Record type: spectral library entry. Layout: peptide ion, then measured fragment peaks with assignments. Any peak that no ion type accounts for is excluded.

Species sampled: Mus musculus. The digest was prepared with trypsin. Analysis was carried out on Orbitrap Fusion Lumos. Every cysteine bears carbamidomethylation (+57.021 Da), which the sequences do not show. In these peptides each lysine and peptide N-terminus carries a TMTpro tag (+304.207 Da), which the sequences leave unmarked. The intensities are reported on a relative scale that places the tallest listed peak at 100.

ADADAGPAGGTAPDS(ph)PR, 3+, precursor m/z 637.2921
141.102 9 int PA-CO
155.081 6 int GP
169.097 9 int PA
175.118 7 y1
226.118 8 int AGP
272.171 47 y2
305.214 5 intact tag
341.192 7 y3-H3PO4
376.251 8 b1
439.169 5 y3
491.277 18 b2
553.272 29 y5-H3PO4
562.314 10 b3
624.309 11 y6-H3PO4
651.248 14 y5
677.341 60 b4
725.356 9 y7-H3PO4
748.378 24 b5
782.377 16 y8-H3PO4
787.389 15 b6-H2O
805.399 100 b6
839.398 39 y9-H3PO4
910.434 17 y10-H3PO4
919.364 5 y9-H2O
937.375 13 y9
1007.486 7 y11-H3PO4
1008.411 7 y10
Confidence: very strong

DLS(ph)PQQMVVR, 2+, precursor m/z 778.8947
175.118 15 y1
257.160 3 y2-NH3
305.214 6 intact tag
354.177 4 int PQQ
373.255 4 y3
420.241 23 b1
485.217 4 int PQQM
504.295 5 y4
533.325 6 b2
602.346 37 b3-H3PO4
632.354 7 y5
729.906 100 prec-H3PO4 2+
827.456 4 b5-H3PO4
840.439 4 y7-NH3
857.465 71 y7
926.488 4 y8-H3PO4
1039.570 43 y9-H3PO4
Confidence: very strong

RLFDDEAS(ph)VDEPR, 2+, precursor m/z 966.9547
175.118 12 y1
255.145 5 y2-NH3
272.171 46 y2
305.214 24 intact tag
401.214 8 y3
755.368 5 y7-H3PO4
836.492 15 b4
884.411 8 y8-H3PO4
917.965 100 prec-H3PO4 2+
951.520 21 b5
999.437 10 y9-H3PO4
1434.715 26 b10-H3PO4
1563.757 11 b11-H3PO4
Confidence: very strong